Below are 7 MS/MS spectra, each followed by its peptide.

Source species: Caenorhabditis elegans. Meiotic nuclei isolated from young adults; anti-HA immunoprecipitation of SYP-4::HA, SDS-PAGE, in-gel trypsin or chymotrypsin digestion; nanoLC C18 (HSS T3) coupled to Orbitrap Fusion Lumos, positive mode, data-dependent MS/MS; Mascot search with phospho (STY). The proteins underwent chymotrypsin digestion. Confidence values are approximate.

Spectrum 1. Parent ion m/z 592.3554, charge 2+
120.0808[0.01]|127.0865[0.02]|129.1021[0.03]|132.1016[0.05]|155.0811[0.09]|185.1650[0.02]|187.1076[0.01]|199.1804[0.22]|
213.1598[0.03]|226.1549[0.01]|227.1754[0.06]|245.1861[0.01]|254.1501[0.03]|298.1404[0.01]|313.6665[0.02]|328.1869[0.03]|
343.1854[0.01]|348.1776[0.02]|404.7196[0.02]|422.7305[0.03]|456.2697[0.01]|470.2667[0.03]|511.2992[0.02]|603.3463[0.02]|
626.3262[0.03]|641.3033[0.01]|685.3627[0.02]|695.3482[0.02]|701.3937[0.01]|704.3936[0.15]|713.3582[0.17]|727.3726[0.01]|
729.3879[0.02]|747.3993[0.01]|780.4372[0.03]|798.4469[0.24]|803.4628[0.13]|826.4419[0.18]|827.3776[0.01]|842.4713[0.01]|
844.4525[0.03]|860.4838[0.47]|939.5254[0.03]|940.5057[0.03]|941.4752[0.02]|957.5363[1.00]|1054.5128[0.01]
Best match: ILPGVTRDSLL
Estimated probability: 0.99
Calculated monoisotopic mass: 1182.6972 Da; From protein: Branched-chain-amino-acid aminotransferase, cytosolic (bcat-1, P54688)
Ion assignments:
| m/z | ion |
|---|---|
| 127.0865 | internal PG-28 |
| 132.1016 | y1 |
| 155.0811 | internal PG |
| 199.1804 | a2 |
| 227.1754 | b2 |
| 245.1861 | y2 |
| 254.1501 | internal PGV |
| 470.2667 | b9(2+) |
| 511.2992 | internal PGVTR |
| 603.3463 | y5 |
| 626.3262 | internal PGVTRD |
| 704.3936 | y6 |
| 803.4628 | y7 |
| 842.4713 | y8-18 |
| 860.4838 | y8 |
| 939.5254 | b9 |
| 940.5057 | y9-17 |
| 957.5363 | y9 |

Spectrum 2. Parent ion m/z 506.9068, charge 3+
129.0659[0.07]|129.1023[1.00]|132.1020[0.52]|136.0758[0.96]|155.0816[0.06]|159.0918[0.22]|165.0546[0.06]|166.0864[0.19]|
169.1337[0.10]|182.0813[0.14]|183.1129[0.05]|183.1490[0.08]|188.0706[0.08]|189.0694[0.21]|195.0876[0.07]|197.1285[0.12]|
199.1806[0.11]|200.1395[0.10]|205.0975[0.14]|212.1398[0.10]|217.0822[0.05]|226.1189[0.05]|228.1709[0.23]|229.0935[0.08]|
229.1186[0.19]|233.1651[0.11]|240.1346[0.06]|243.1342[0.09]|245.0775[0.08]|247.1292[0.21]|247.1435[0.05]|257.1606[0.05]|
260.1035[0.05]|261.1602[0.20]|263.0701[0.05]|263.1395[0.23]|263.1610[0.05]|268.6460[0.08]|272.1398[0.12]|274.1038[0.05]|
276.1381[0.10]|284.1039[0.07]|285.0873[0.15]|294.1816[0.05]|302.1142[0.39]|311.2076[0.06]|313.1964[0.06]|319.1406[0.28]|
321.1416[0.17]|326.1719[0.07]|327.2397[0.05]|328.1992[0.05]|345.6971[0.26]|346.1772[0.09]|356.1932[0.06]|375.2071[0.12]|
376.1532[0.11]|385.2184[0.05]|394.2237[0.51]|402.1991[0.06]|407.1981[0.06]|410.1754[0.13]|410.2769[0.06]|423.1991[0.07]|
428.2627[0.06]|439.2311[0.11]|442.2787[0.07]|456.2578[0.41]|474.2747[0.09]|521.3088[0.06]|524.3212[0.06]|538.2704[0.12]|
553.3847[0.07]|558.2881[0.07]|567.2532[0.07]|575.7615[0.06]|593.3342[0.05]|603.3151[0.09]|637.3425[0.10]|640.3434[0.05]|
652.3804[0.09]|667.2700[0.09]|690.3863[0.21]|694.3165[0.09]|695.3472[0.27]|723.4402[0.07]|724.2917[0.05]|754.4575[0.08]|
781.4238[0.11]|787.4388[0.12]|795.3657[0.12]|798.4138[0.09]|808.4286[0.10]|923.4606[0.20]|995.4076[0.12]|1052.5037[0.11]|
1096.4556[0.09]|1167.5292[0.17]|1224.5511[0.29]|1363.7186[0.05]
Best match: KTGDVGHLDEDGYL
Estimated probability: 0.99
Calculated monoisotopic mass: 1517.6998 Da; From protein: Fatty Acid CoA Synthetase family (acs-11, Q20264)
Ion assignments:
| m/z | ion |
|---|---|
| 132.1020 | y1 |
| 136.0758 | Imm-Y |
| 212.1398 | b2-18 |
| 274.1038 | internal TGD |
| 402.1991 | b4 |
| 423.1991 | internal GHLD |
| 558.2881 | b6 |
| 694.3165 | b13(2+) |
| 695.3472 | b7 |
| 808.4286 | b8 |
| 923.4606 | b9 |
| 1052.5037 | b10 |
| 1167.5292 | b11 |
| 1224.5511 | b12 |

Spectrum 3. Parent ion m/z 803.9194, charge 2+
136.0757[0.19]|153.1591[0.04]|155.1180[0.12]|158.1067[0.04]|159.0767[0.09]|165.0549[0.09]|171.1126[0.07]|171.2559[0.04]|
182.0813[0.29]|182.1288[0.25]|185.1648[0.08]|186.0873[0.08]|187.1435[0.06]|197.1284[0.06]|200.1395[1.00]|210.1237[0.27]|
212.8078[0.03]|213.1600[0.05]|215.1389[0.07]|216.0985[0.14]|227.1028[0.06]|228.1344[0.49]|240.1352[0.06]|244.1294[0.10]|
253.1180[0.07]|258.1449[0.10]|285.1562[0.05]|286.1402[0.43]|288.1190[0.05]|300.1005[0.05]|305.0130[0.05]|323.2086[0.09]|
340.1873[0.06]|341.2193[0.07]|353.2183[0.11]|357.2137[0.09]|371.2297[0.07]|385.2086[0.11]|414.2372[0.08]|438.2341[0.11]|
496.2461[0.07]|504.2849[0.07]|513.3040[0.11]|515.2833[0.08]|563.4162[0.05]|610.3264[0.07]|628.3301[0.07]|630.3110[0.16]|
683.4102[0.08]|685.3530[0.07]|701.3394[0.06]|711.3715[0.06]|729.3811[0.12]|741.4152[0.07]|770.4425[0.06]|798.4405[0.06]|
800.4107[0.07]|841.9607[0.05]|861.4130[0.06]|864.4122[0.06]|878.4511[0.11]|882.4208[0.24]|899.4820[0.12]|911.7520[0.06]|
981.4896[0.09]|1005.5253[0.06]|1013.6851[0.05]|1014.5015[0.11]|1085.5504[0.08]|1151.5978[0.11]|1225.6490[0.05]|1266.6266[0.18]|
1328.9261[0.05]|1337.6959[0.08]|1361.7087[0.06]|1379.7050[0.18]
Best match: QVIDGIVKDGLTDAY
Estimated probability: 0.99
Calculated monoisotopic mass: 1605.8250 Da; From protein: Acetyl-CoA acetyltransferase homolog, mitochondrial (kat-1, Q22100)
Ion assignments:
| m/z | ion |
|---|---|
| 136.0757 | Imm-Y |
| 171.1126 | internal GI |
| 182.0813 | y1 |
| 185.1648 | internal VI-28 |
| 187.1435 | internal LT-28 |
| 197.1284 | internal LT-18 |
| 200.1395 | a2 |
| 210.1237 | b2-18 |
| 213.1600 | internal VI |
| 215.1389 | internal LT |
| 228.1344 | b2 |
| 244.1294 | internal KD |
| 253.1180 | y2 |
| 286.1402 | internal IDG |
| 288.1190 | internal TDA |
| 323.2086 | b3-18 |
| 341.2193 | b3 |
| 385.2086 | internal VIDG |
| 414.2372 | internal KDGL |
| 438.2341 | b4-18 |
| 504.2849 | b10-18(2+) |
| 864.4122 | y8-18 |
| 882.4208 | y8 |
| 981.4896 | y9 |
| 1151.5978 | y11 |
| 1266.6266 | y12 |
| 1337.6959 | b13-17 |
| 1379.7050 | y13 |

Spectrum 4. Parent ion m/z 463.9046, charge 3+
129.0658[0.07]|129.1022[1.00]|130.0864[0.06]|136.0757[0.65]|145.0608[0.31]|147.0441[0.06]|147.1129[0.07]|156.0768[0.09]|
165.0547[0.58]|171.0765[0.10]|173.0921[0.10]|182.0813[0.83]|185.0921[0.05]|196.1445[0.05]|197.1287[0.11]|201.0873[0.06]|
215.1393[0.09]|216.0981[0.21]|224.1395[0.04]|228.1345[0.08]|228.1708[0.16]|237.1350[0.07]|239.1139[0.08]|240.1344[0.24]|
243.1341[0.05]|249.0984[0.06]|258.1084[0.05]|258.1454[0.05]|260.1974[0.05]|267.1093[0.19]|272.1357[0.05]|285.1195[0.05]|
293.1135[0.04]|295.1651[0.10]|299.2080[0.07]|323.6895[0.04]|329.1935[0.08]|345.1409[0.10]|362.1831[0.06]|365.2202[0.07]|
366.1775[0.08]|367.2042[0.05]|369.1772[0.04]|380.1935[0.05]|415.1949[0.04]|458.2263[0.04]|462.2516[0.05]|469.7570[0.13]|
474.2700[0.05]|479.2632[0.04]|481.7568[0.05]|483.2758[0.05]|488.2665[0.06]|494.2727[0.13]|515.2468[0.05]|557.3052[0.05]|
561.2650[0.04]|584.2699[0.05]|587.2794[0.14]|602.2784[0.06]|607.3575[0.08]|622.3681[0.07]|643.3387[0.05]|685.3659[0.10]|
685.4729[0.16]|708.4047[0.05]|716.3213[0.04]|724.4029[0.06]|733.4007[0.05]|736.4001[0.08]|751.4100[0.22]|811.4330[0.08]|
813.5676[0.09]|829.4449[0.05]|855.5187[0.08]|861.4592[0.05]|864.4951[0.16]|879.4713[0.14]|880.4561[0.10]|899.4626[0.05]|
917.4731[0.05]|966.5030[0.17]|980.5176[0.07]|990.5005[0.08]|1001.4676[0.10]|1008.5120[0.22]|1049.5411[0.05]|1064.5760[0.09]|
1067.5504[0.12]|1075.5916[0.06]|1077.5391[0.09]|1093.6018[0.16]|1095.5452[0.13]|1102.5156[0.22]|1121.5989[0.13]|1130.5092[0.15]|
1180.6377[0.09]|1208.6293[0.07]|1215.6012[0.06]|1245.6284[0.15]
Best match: SGAEKEKVHELY
Estimated probability: 0.99
Calculated monoisotopic mass: 1388.6936 Da; From protein: CAAX prenyl protease 1 homolog (fce-1, Q9XVE5)
Ion assignments:
| m/z | ion |
|---|---|
| 136.0757 | Imm-Y |
| 145.0608 | b2 |
| 182.0813 | y1 |
| 216.0981 | b3 |
| 258.1084 | internal GAE |
| 295.1651 | y2 |
| 345.1409 | b4 |
| 362.1831 | internal HEL-18 |
| 366.1775 | internal VHE |
| 380.1935 | internal HEL |
| 458.2263 | precursor-17(3+) |
| 479.2632 | internal VHEL |
| 494.2727 | internal EKVH |
| 561.2650 | y4 |
| 584.2699 | b6-18 |
| 602.2784 | b6 |
| 811.4330 | b8-18 |
| 829.4449 | b8 |
| 899.4626 | y7-18 |
| 917.4731 | y7 |
| 966.5030 | b9 |
| 1067.5504 | a10 |
| 1077.5391 | b10-18 |
| 1095.5452 | b10 |
| 1180.6377 | a11 |
| 1208.6293 | b11 |

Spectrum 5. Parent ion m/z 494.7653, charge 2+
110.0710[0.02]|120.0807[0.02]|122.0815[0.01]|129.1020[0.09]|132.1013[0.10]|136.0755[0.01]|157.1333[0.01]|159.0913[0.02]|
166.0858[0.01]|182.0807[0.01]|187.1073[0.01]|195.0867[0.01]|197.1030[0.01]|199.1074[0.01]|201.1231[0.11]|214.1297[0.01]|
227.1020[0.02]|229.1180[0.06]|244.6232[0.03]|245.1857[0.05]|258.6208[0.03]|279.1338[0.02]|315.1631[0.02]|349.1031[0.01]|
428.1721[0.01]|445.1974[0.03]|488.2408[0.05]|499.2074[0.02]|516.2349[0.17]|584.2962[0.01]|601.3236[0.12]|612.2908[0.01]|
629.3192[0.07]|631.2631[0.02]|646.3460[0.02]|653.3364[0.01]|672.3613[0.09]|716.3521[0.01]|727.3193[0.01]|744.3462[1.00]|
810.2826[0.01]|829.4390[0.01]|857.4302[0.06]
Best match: GRAC[+57.0215]AIDIL
Estimated probability: 0.98
Calculated monoisotopic mass: 987.5172 Da; From protein: Succinate dehydrogenase [ubiquinone] flavoprotein subunit, mitochondrial (sdha-1, Q09508)
Ion assignments:
| m/z | ion |
|---|---|
| 132.1013 | y1 |
| 197.1030 | b2-17 |
| 201.1231 | internal ID-28 |
| 214.1297 | b2 |
| 229.1180 | internal ID |
| 245.1857 | y2 |
| 258.6208 | b5(2+) |
| 315.1631 | b6(2+) |
| 428.1721 | b4-17 |
| 445.1974 | b4 |
| 488.2408 | a5 |
| 499.2074 | b5-17 |
| 516.2349 | b5 |
| 601.3236 | a6 |
| 612.2908 | b6-17 |
| 629.3192 | b6 |
| 716.3521 | a7 |
| 727.3193 | b7-17 |
| 744.3462 | b7 |
| 829.4390 | a8 |
| 857.4302 | b8 |

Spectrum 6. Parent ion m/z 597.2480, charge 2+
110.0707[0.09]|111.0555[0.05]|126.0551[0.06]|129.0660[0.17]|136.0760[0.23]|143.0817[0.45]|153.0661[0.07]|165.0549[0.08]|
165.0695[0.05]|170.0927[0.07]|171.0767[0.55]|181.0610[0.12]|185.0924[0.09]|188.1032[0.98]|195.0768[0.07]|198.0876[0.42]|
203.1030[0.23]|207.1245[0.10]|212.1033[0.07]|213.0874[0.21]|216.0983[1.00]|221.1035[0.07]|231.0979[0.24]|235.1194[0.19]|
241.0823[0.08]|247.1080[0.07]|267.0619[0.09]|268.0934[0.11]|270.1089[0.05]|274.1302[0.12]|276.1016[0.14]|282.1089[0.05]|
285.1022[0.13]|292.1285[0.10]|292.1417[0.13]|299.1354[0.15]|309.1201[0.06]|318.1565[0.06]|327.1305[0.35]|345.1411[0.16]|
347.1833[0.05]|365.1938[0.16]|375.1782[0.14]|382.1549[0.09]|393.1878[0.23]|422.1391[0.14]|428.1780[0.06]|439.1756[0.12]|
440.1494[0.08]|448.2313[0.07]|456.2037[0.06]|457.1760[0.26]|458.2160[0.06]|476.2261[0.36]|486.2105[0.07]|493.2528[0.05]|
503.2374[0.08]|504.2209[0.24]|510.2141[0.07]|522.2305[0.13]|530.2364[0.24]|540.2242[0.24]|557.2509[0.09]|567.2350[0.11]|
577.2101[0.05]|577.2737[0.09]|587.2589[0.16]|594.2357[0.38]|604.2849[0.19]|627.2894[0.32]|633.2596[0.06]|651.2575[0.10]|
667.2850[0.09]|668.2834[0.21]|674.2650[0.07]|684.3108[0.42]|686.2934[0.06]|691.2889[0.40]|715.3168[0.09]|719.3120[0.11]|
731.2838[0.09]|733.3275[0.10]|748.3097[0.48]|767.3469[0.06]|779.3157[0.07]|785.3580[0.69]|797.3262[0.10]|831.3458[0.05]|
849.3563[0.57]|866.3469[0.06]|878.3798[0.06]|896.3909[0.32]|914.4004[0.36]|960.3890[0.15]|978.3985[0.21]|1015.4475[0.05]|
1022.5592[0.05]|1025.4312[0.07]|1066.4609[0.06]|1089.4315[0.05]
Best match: NTETGPHM[+15.9949]QY
Estimated probability: 0.99
Calculated monoisotopic mass: 1192.4819 Da; From protein: Nematode Specific Peptide family (nsph-2, Q94401)
Ion assignments:
| m/z | ion |
|---|---|
| 110.0707 | Imm-H |
| 136.0760 | Imm-Y |
| 188.1032 | a2 |
| 198.0876 | b2-18 |
| 216.0983 | b2 |
| 292.1285 | y2-18 |
| 292.1417 | internal GPH |
| 327.1305 | b3-18 |
| 345.1411 | b3 |
| 382.1549 | internal PHM[+15.9949] |
| 393.1878 | internal TGPH |
| 428.1780 | b4-18 |
| 439.1756 | internal GPHM[+15.9949] |
| 440.1494 | y3-17 |
| 457.1760 | y3 |
| 510.2141 | internal PHM[+15.9949]Q |
| 530.2364 | y4-64 |
| 540.2242 | y9(2+) |
| 577.2101 | y4-17 |
| 594.2357 | y4 |
| 627.2894 | y5-64 |
| 674.2650 | y5-17 |
| 684.3108 | y6-64 |
| 691.2889 | y5 |
| 719.3120 | b7-18 |
| 731.2838 | y6-17 |
| 748.3097 | y6 |
| 785.3580 | y7-64 |
| 831.3458 | y7-18 |
| 849.3563 | y7 |
| 866.3469 | b8-18 |
| 914.4004 | y8-64 |
| 960.3890 | y8-18 |
| 978.3985 | y8 |
| 1015.4475 | y9-64 |

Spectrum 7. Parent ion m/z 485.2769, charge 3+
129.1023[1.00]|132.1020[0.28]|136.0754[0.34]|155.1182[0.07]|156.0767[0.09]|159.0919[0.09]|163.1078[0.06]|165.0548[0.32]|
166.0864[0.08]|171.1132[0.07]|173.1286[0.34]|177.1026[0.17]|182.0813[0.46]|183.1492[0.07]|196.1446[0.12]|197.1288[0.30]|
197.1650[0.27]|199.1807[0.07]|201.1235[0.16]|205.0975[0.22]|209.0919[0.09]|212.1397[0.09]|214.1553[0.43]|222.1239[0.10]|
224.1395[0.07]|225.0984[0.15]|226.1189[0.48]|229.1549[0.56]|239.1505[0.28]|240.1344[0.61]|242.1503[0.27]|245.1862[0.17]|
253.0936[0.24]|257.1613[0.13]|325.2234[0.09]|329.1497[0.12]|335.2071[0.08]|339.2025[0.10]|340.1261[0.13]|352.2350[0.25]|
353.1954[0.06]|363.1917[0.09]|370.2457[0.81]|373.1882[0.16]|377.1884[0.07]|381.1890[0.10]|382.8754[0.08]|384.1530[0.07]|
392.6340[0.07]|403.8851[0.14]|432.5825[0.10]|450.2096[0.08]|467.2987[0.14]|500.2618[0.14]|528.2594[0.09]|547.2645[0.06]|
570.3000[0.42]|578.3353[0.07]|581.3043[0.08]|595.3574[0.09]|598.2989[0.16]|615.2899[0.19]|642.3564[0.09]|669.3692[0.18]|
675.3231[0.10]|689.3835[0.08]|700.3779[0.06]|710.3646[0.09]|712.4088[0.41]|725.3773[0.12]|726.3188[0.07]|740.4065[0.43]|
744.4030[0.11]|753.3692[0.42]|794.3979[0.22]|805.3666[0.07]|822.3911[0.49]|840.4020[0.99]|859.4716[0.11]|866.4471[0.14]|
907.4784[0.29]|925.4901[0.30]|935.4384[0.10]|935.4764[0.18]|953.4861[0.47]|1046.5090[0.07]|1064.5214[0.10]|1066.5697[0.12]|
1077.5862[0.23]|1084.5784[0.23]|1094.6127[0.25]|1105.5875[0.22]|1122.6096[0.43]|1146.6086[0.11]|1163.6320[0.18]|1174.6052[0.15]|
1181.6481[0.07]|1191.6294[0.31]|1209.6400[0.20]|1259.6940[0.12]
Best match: KQLPQFKDHSIL
Estimated probability: 0.99
Calculated monoisotopic mass: 1452.8089 Da; From protein: MYG1 protein C27H6.8 (C27H6.8, O17606)
Ion assignments:
| m/z | ion |
|---|---|
| 132.1020 | y1 |
| 239.1505 | b2-18 |
| 240.1344 | b2-17 |
| 245.1862 | y2 |
| 257.1613 | b2 |
| 339.2025 | internal QLP |
| 340.1261 | internal DHS |
| 352.2350 | b3-18 |
| 370.2457 | b3 |
| 373.1882 | internal PQF |
| 381.1890 | internal KDH |
| 467.2987 | b4 |
| 528.2594 | internal FKDH |
| 578.3353 | b5-17 |
| 595.3574 | b5 |
| 753.3692 | internal PQFKDH |
| 859.4716 | y7 |
| 1066.5697 | y9-18 |
| 1084.5784 | y9 |
| 1094.6127 | a9 |
| 1105.5875 | b9-17 |
| 1122.6096 | b9 |
| 1181.6481 | a10 |
| 1191.6294 | b10-18 |
| 1209.6400 | b10 |